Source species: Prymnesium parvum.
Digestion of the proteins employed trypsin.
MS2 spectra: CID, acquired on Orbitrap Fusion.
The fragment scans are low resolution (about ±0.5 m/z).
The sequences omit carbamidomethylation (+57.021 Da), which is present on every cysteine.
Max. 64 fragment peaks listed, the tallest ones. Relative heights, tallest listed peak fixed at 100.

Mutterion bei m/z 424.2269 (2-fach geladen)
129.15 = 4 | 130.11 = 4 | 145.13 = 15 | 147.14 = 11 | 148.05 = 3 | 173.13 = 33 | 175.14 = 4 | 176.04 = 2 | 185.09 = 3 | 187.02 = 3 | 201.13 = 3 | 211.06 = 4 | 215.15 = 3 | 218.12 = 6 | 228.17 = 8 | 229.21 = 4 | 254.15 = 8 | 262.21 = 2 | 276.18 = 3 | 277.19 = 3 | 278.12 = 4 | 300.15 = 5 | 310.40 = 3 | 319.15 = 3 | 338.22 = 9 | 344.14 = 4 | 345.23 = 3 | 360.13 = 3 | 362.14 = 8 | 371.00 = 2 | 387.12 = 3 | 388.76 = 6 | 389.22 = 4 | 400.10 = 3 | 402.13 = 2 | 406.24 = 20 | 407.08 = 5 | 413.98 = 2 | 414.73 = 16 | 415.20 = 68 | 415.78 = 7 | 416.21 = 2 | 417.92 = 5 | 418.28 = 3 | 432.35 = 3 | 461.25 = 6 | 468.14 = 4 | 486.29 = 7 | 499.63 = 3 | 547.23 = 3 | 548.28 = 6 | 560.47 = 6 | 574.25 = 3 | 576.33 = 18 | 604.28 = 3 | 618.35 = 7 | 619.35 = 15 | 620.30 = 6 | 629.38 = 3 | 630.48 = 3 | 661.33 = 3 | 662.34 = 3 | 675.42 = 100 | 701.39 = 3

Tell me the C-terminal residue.
That is lysine (K).

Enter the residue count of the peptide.
It contains 8 residues.

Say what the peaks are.
- y1-H2O+, 129.15
- a2+, 145.13
- y1+, 147.14
- b2+, 173.13
- y2-NH3+, 201.13
- y2+, 218.12
- y3+, 319.15
- y6++, 338.22
- prec-H2O++, 415.20
- y4+, 432.35
- y5+, 560.47
- y6+, 675.42
- b7+, 701.39

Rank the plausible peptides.
1. TADQLTAK | highly likely

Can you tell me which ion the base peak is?
m/z 675.42 = y6+; the last 6 residues (DQLTAK), charge 1+.

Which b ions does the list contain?
b2 and b7.

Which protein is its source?
Hydroxylamine reductase (AB1Y20_016889, A0AB34IBF6), residues 87 to 94.

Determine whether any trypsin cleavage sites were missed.
None.